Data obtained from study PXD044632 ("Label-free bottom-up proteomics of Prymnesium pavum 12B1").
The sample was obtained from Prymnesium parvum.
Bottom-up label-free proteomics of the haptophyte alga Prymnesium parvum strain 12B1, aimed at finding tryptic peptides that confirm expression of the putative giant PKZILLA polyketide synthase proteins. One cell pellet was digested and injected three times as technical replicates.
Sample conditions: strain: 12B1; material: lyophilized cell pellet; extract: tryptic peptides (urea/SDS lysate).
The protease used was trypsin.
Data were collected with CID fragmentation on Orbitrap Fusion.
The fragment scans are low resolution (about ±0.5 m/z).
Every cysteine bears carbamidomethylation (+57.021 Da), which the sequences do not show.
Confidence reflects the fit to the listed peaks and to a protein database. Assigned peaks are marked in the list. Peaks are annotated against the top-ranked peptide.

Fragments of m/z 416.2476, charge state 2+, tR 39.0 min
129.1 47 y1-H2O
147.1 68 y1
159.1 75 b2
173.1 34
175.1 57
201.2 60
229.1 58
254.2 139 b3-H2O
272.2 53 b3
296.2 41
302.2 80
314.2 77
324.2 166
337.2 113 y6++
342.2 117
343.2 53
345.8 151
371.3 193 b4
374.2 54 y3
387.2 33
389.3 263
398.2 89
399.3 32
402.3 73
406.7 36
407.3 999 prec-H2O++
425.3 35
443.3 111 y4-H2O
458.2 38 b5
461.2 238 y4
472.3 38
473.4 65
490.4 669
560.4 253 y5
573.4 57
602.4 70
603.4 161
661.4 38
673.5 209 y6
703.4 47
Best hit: GTLVSINK [very high, 99%]
PTMs: none
Formula: C36H66N10O12
Calculated mass: 830.4862 Da
Error: -6.6 ppm
Intensity explained: 50%
Bonds covered: 5 of 7
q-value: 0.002
Protein match: PH domain-containing protein (AB1Y20_021745, A0AB34JLH7)
Protein positions: 79-86